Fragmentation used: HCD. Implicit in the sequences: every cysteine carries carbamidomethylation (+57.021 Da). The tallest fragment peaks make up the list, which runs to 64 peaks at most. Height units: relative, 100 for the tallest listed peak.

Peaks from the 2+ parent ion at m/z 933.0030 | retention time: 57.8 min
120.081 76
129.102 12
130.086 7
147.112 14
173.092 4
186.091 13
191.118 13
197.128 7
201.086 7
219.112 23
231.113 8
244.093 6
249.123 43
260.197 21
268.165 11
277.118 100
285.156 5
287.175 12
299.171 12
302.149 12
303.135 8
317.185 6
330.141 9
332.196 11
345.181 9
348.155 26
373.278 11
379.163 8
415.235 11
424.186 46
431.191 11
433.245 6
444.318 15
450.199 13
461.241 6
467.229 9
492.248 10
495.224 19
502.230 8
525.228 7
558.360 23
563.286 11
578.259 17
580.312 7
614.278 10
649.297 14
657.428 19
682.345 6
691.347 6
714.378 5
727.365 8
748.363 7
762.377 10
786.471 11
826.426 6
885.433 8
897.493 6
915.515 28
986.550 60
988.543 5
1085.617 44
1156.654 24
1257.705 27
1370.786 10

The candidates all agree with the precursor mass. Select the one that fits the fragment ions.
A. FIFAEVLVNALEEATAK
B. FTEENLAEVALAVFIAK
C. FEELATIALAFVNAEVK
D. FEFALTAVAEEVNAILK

D
Count the b and y ions that match: 2 for A, 2 for B, 3 for C and 16 for D.

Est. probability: 99%
Peaks accounted for: [(277.12, "b2"), (120.08, "immonium F"), (986.55, "y9"), (424.19, "b3"), (1085.62, "y10"), (249.12, "a2"), (915.52, "y8"), (1257.71, "y12"), (348.16, "internal EFA"), (1156.65, "y11"), (558.36, "y5"), (219.11, "internal FA"), (260.20, "y2"), (657.43, "y6"), (495.22, "b4"), (444.32, "y4"), (147.11, "y1"), (191.12, "internal FA-28"), (299.17, "internal NAI"), (129.10, "y1-18"), (332.20, "internal FAL"), (786.47, "y7"), (373.28, "y3"), (762.38, "b7-18"), (1370.79, "y13"), (467.23, "a4"), (130.09, "y1-17"), (201.09, "internal AE"), (691.35, "b6-18"), (433.25, "internal FALT"), (461.24, "internal EFAL"), (285.16, "internal VNA"), (173.09, "internal TA")]